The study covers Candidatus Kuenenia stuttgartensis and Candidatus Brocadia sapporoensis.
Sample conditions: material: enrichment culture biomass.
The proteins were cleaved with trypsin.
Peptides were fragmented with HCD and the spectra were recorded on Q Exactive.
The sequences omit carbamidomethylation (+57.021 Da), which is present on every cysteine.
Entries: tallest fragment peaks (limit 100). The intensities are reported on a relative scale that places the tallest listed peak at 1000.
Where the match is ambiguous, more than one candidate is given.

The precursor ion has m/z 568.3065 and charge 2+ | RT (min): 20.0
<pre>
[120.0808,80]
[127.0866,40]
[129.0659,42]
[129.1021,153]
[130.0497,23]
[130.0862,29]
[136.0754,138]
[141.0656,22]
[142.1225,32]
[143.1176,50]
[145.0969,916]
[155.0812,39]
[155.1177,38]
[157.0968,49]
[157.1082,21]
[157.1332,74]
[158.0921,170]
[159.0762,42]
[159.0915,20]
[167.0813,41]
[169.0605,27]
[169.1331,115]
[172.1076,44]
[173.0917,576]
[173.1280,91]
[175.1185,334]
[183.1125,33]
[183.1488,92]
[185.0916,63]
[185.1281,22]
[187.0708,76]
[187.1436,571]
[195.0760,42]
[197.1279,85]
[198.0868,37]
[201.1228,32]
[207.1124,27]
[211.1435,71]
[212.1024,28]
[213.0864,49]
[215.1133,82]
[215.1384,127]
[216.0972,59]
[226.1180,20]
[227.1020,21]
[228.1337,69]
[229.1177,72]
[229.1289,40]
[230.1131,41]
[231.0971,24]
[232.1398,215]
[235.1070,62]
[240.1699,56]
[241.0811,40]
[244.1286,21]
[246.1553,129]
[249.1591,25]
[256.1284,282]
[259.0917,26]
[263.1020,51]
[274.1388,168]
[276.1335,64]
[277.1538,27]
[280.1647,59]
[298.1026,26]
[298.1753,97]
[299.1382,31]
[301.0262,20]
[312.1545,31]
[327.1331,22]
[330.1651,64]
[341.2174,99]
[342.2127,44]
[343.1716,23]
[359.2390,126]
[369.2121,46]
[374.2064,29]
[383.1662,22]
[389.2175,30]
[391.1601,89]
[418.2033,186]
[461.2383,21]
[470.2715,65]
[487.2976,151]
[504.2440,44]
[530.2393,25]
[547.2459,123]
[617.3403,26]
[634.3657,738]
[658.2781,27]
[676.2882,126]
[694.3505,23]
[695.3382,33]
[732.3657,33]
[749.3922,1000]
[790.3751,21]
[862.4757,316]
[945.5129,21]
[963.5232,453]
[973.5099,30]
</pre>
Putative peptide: TATIDFQLAR
Assignment confidence: 99%
Formula: C50H82N14O16; Calculated monoisotopic mass: 1134.6033 Da; Intensity explained: 69%; Bonds covered: 8 of 9; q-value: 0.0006; Neutral mass: 1134.598 Da; Order taken from the database: T1-A2
Fragment annotation: {"120.0808": "imm F", "145.0969": "a2", "155.0812": "b2-H2O", "157.1082": "y1-H2O", "157.1332": "internal LA-CO", "158.0921": "y1-NH3", "173.0917": "b2", "175.1185": "y1", "185.1281": "internal LA", "187.1436": "internal TI-CO", "197.1279": "internal TI-H2O", "201.1228": "internal ID-CO", "215.1384": "internal TI", "229.1177": "internal ID", "229.1289": "y2-NH3", "235.1070": "internal DF-CO", "246.1553": "y2", "256.1284": "b3-H2O", "263.1020": "internal DF", "274.1388": "b3", "276.1335": "internal FQ", "312.1545": "internal TID-H2O", "330.1651": "internal TID", "342.2127": "y3-NH3", "359.2390": "y3", "369.2121": "b4-H2O", "389.2175": "internal FQL", "391.1601": "internal DFQ", "470.2715": "y4-NH3", "487.2976": "y4", "504.2440": "internal IDFQ", "617.3403": "y5-NH3", "634.3657": "y5", "732.3657": "y6-NH3", "749.3922": "y6", "862.4757": "y7", "945.5129": "y8-H2O", "963.5232": "y8"}
Likely co-fragmented peptide: SPIYYAAGSIEEGEGR (3+), giving b2 185.0916, y2 232.1398, b3 298.1753, y4 418.2033, b4 461.2383, y5 547.2459, y6 676.2882, b6 695.3382